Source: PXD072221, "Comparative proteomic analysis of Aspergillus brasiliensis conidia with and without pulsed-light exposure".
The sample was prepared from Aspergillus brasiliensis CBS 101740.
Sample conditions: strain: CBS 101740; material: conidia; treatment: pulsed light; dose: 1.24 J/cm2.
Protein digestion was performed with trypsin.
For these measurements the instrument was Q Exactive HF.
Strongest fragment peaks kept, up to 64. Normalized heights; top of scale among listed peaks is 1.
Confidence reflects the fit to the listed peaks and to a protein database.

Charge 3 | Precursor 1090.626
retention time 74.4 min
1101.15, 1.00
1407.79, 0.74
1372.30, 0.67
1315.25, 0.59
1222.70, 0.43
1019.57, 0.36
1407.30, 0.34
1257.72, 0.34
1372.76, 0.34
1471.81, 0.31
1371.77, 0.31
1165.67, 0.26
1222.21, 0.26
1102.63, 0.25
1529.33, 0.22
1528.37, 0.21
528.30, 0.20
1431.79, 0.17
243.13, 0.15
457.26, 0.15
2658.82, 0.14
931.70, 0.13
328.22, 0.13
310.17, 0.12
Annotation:
ion	m/z
y2 +YK	310.17
y19²⁺	1101.15
y20²⁺ +E	1165.67
y21²⁺ +I	1222.21
y22²⁺ +A	1257.72
y23²⁺ +D	1315.25
y24²⁺ +I	1371.77
y25²⁺ +A	1407.30
y26²⁺ +E	1471.81
y27²⁺ +L	1528.37
b3 +TLL	328.22
b4 +E	457.26
b5 +A	528.30
internal LE	243.13
y25²⁺ isotope	1407.79
Leading candidate: TLLEAIDAIEPPVRPANKPLRLPLQDVYK, fairly high, 90%
Molecular formula: C150H249N39O42
Cleavages seen: 10 of 28
Protein match: Elongation factor 1-alpha (ASPBRDRAFT_180763, A0A1L9UG37)
Precursor neutral mass: 3268.856 Da
Order not shown by the fragments: T1-L2, P11-V27, Y28-K29